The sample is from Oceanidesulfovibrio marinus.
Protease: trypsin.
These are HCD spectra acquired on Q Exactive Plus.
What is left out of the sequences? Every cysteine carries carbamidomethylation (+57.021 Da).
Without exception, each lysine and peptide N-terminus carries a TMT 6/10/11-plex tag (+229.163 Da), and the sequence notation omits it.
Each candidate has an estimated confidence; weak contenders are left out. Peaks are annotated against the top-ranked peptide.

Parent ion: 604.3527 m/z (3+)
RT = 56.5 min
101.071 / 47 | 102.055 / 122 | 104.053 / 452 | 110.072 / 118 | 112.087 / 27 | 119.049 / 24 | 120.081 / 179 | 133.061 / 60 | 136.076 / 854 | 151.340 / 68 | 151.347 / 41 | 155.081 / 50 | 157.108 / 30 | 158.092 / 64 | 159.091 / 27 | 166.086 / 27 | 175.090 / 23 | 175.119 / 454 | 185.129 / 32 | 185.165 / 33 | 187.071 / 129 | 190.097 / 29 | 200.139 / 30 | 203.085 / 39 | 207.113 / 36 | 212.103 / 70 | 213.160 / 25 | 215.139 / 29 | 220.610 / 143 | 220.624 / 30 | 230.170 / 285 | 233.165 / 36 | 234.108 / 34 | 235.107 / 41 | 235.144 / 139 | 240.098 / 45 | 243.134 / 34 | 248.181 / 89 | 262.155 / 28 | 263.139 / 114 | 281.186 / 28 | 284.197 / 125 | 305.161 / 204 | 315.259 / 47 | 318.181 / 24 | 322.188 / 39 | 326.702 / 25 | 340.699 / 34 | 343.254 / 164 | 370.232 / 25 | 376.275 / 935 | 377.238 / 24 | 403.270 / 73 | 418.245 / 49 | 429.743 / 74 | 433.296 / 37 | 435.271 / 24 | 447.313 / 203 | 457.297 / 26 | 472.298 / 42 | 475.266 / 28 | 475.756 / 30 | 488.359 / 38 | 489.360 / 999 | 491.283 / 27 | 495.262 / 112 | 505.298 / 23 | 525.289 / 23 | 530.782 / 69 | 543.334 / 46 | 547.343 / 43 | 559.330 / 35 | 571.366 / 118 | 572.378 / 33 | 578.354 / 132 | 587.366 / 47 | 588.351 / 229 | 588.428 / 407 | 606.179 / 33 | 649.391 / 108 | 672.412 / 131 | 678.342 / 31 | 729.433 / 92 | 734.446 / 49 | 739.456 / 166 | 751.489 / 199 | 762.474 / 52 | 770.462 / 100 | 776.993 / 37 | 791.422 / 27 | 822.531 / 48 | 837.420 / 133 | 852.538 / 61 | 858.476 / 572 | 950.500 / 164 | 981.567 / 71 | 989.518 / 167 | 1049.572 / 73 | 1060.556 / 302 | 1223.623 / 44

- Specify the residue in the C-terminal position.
  K (lysine).

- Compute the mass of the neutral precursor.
  A neutral mass of 1810.036 Da follows from (m/z − 1.00728) × 3.

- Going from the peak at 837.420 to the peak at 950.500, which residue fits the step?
  They sit 113.080 apart, and that matches leucine or isoleucine (L/I) (residue mass 113.084).

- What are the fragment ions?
  M immonium	104.053
Y immonium	136.076
intact tag	230.170
int VLA	284.197
a1	315.259
b1	343.254
y1	376.275
y2	447.313
y3	578.354
y4	649.391
y5	762.474
b5	837.420
b6	950.500
b7	1049.572

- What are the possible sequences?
    LTYDDLVLAMAK (near certain)
Likely also present: LESLGEMAYVLK, 3+, precursor 604.35. Ions: b2 472.298, y2 489.360, b3 559.330, y3 588.428, b4 672.412, b5 729.433, y4 751.489, y5 822.531, b6 858.476, b7 989.518, b8 1060.556, b9 1223.623